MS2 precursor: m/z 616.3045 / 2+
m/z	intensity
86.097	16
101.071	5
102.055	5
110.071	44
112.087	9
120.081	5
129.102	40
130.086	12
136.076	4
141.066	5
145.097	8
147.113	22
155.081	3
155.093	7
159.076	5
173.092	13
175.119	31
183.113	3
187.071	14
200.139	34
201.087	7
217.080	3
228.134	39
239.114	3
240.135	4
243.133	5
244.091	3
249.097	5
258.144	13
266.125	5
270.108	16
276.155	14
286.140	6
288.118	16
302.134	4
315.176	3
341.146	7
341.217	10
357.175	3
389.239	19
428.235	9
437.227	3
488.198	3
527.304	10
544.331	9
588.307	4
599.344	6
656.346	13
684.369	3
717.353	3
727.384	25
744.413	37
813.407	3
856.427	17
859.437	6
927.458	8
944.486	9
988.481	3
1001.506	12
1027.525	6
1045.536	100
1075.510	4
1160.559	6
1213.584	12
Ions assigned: 175.119 -> y1, 544.331 -> y4, 744.413 -> y6, 437.227 -> y7++, 944.486 -> y8, 1045.536 -> y9, 1160.559 -> y10, 187.071 -> b2, 288.118 -> b3, 488.198 -> b5, 428.235 -> y3-NH3, 527.304 -> y4-NH3, 656.346 -> y5-NH3, 727.384 -> y6-NH3, 856.427 -> y7-NH3, 927.458 -> y8-NH3, 1027.525 -> y9-H2O, 270.108 -> b3-H2O, 341.146 -> b4-H2O, 159.076 -> a2, 145.097 -> int TA-CO, 155.081 -> int TA-H2O, 173.092 -> int TA, 201.087 -> int AE, 217.080 -> int DT, 302.134 -> int TAE, 102.055 -> immonium E, 112.087 -> immonium R-NH3
Rank 1: ADTAEAEVNRR (secure)
Modified residues: none
Molecular formula: C48H82N18O20
Monoisotopic mass: 1230.5953 Da
Intensity explained: 51%
Bond coverage: 7 of 10
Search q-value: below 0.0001
From protein: Tropomyosin-1 (A0A5K4FBW8)
Residues: 203-213
Species: Schistosoma mansoni
Measured neutral mass: 1230.594 Da

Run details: The sample originates from Schistosoma mansoni. Sample conditions: material: male posterior third (back end); time: adult, 45 days after mouse infection; sex: male. Proteins were subjected to digestion with trypsin.